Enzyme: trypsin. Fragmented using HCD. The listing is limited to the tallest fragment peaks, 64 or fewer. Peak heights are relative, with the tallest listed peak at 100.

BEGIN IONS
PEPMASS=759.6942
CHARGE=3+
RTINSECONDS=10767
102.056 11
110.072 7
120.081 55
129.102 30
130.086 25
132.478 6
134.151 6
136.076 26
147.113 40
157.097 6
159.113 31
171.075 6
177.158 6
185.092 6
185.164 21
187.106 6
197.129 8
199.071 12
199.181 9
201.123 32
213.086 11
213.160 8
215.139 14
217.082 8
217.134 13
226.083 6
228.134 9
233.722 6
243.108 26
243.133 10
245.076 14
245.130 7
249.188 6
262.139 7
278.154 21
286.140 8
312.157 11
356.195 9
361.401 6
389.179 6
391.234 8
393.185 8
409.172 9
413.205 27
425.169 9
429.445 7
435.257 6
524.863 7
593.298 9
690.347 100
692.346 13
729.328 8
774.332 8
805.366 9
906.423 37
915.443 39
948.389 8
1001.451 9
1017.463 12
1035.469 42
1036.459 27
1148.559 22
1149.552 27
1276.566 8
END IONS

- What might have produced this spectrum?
  EDLN(deam)GPFLNQLETDPSLDMK [confident]

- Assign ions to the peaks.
  102.056 -> a1+, 120.081 -> imm. F, 129.102 -> y1-H2O+, 130.086 -> y1-NH3+, 147.113 -> y1+, 157.097 -> int(PS-CO), 185.092 -> int(PS), 201.123 -> int(SL), 213.086 -> int(DP), 215.139 -> int(LE-CO), 217.082 -> a2+, 217.134 -> int(PF-CO), 228.134 -> int(LN), 243.108 -> int(NQ), 243.133 -> int(LE), 245.076 -> b2+, 245.130 -> int(PF), 278.154 -> y2+, 286.140 -> int(LN(deam)G), 356.195 -> int(LNQ), 393.185 -> y3+, 413.205 -> int(DPSL), 593.298 -> y5+, 690.347 -> y6+, 774.332 -> b7+, 805.366 -> y7+, 906.423 -> y8+, 1001.451 -> b9+, 1017.463 -> y9-H2O+, 1035.469 -> y9+, 1148.559 -> y10+, 1149.552 -> y10+ 13C

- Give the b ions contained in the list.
  b2, b7 and b9.

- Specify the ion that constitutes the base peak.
  m/z: 690.347 | Ion: y6+ | Description: the last 6 residues (PSLDMK), charge 1+